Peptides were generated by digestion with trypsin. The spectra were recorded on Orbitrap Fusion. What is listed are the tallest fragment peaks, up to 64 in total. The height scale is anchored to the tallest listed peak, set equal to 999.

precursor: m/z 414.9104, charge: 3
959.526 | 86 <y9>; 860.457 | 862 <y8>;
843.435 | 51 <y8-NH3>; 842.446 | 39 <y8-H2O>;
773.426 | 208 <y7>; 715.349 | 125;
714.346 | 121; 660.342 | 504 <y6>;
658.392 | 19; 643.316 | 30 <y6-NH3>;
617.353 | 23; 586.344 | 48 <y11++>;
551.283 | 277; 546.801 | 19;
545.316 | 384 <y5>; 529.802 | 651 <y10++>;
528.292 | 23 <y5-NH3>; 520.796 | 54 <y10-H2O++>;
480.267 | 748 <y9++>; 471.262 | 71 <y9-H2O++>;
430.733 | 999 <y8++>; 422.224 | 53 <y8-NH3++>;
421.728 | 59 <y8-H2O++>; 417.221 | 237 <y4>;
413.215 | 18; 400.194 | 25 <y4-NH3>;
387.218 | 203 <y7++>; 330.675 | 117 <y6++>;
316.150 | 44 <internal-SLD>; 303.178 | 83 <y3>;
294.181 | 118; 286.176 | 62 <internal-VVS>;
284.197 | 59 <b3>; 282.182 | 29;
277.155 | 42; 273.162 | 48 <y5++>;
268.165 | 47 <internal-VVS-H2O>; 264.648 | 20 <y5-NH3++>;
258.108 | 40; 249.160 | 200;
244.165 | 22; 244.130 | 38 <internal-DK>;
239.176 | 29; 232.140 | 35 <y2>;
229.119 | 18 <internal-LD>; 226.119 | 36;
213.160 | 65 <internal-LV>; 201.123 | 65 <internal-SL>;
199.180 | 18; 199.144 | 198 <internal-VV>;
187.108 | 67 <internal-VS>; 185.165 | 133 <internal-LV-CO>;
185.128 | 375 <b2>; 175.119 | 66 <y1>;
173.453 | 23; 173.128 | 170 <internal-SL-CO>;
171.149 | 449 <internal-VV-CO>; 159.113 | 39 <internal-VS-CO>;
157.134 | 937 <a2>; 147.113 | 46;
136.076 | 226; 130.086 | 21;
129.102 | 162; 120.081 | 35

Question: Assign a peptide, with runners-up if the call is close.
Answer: ALVVSLDKNAGR (confident)

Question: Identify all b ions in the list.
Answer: b2 and b3.

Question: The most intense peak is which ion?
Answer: m/z 430.733 is labelled y8++, which refers to the last 8 residues (SLDKNAGR), charge 2+.

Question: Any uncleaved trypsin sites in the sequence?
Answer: The chain stayed uncut after K8, which makes 1.